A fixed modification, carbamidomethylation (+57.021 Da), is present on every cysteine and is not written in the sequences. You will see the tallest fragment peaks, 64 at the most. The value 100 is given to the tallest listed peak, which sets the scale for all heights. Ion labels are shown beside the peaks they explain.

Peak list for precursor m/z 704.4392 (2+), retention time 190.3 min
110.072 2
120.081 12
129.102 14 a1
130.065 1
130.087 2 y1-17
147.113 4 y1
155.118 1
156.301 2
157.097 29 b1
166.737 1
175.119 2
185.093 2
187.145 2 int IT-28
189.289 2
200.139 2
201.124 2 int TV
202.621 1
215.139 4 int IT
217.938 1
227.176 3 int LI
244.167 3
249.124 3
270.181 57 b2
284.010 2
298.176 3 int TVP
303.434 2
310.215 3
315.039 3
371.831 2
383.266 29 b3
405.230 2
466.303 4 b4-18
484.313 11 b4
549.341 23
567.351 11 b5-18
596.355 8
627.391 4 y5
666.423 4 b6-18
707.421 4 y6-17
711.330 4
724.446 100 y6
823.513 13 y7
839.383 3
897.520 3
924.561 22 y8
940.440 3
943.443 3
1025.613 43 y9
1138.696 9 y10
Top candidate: [Carbamyl]-ILITTVPPNLRK (very high)
PTMs: carbamylation on the N-terminus
Formula: C64H114N18O17
Explained intensity: 79%
Source protein: Interleukin enhancer-binding factor 2 (ILF2, Q12905)
Protein positions: 175-186
Organism: Homo sapiens
Measured neutral mass: 1406.864 Da

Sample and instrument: Sample source (organism): Homo sapiens. Conditions of this sample: strain: HEK293T; material: cells; method: Q Exactive, data-dependent MS/MS. The protease used was trypsin. Fragmentation type: HCD.